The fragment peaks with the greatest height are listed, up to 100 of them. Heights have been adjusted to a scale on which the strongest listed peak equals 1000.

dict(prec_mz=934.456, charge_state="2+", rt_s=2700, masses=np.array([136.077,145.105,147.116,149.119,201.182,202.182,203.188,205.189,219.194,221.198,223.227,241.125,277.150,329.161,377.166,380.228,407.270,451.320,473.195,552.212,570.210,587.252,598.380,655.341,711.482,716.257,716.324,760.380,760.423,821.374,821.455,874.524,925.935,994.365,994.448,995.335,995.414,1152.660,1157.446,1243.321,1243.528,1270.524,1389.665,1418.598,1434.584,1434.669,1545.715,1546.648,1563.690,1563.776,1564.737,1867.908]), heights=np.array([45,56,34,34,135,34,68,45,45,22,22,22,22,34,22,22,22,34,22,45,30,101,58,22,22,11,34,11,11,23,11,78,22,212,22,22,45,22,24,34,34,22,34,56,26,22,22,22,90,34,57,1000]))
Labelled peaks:
451.320 y1 +K[iTRAQ8plex]
598.380 y2 +F
711.482 y3 +L
874.524 y4 +Y
587.252 b5
994.365 b8 +EYD
1157.446 b9 +Y
1270.524 b10 +L
570.210 b5-NH3
925.935 prec-NH3++
1867.908 prec
136.077 immonium Y
Best hit: [Acetyl]-GTRDDEYDYLFK[iTRAQ8plex] (90%)
PTMs: acetylation on the N-terminus and an iTRAQ 8-plex tag on K12
Share of listed intensity explained: 55%
Bonds covered: 5 of 11
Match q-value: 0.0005
Neutral mass: 1866.897 Da
Residues the ladder does not order: G1-D5, E6-D8

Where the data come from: The sample was obtained from Homo sapiens. The sample: strain: Calu-3; material: cells. The protein sample was treated with trypsin for digestion. Mass spectrometer used: TripleTOF 5600.